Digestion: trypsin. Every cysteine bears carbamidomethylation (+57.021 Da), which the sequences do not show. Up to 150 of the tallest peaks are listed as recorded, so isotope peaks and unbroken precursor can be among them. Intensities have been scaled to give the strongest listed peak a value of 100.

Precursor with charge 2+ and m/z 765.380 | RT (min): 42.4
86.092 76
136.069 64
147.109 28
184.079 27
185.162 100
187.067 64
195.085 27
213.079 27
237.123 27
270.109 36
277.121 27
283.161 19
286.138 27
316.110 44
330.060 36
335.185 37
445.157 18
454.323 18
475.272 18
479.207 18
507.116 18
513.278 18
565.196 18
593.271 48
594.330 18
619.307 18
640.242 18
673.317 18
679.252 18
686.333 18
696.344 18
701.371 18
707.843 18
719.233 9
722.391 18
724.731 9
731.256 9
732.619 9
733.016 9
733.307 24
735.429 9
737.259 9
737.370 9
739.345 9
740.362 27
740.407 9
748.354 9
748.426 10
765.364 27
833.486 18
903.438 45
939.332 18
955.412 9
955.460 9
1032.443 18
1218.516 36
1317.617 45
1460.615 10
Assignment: IVVGEEYFEESTK, probability 99%
Monoisotopic mass: 1528.7297 Da; Bond coverage: 8 of 12; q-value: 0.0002; Measured neutral mass: 1528.745 Da
Ion assignments:
* 147.109 = y1
* 185.162 = a2
* 286.138 = internal-VGE
* 316.110 = internal-GEE
* 335.185 = y3
* 593.271 = y5
* 740.362 = y6
* 765.364 = precursor 2+
* 903.438 = y7
* 1032.443 = y8
* 1218.516 = y10
* 1317.617 = y11